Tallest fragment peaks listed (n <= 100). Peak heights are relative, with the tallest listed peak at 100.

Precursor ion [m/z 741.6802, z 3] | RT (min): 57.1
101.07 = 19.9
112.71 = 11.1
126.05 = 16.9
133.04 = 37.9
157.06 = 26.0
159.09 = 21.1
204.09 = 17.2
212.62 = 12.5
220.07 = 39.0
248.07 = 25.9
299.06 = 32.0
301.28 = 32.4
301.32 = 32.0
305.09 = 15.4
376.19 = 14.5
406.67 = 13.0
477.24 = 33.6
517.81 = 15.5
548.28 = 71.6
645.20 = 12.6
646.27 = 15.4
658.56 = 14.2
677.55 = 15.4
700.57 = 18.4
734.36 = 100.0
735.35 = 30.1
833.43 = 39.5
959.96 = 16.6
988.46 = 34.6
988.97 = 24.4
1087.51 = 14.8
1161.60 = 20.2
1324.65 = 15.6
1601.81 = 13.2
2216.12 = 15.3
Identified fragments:
m/z 376.19: y3 +SNR
m/z 477.24: y4 +T
m/z 548.28: y5 +A
m/z 734.36: y6 +W
m/z 833.43: y7 +V
m/z 1161.60: y10 +TQV
m/z 1324.65: y11 +Y
m/z 959.96: y16^2
m/z 248.07: b2 +C[Carbamidomethyl]S
m/z 305.09: b3 +G
m/z 646.27: b11^2
m/z 133.04: a1
m/z 220.07: a2
m/z 101.07: imm(Q)
m/z 159.09: imm(W)
Best candidate: C[Carbamidomethyl]SGPVC[Carbamidomethyl]THYTQVVWATSNR
Confidence: firm, 99%
Modified residues: carbamidomethylation on C1 and carbamidomethylation on C6 | Formula: C94H143N29O30S2 | Bonds covered: 10 of 18 | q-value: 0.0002 | Protein's organism: Homo sapiens | Observed mass: 2222.019 Da | Residues whose order the peaks leave open: C1-S2, P4-H8, T10-Q11, S17-R19

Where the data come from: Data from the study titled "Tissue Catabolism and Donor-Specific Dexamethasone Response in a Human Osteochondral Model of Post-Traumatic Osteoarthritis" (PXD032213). The sample was prepared from Homo sapiens. The sample: material: articular cartilage; clinical group: normal (Collins grade 0-1); treatment: no treatment; time: 21 days culture; medium: low-glucose phenol red-free DMEM. Enzyme used for proteolysis: trypsin. The instrument in this experiment was Q Exactive HF-X; ions were fragmented by HCD.